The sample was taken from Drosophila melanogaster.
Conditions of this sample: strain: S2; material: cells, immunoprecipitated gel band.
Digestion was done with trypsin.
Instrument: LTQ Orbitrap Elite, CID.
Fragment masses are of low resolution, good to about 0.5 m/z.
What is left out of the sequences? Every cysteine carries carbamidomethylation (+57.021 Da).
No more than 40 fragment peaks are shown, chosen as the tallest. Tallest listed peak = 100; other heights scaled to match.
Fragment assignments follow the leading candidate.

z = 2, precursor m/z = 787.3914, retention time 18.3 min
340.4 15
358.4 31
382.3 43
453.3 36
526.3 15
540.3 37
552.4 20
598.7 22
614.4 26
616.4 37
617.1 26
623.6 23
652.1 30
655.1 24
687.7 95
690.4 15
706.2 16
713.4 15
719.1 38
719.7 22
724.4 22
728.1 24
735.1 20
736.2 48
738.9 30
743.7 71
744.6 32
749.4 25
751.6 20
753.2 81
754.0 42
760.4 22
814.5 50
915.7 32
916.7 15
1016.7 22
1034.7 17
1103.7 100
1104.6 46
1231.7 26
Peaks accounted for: y10+ at 1103.7, y14++ at 687.7, y6+ at 743.7, y7+ at 814.5, y10+ isotope at 1104.6, b5-H2O+ at 382.3, b7-H2O+ at 540.3, y12++ at 616.4, b6-H2O+ at 453.3, y8+ at 915.7, y6+ isotope at 744.6, y3+ at 358.4, y13++ at 652.1, y12+ at 1231.7, y5+ at 614.4, y9+ at 1016.7, b9+ at 760.4, y10++ at 552.4, y8+ isotope at 916.7, y3-H2O+ at 340.4
Peptide matches:
#1 EAAAGASTTAEQKPNK [very strong]
Precursor error: -3.9 ppm
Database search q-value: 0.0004
Observed mass: 1572.768 Da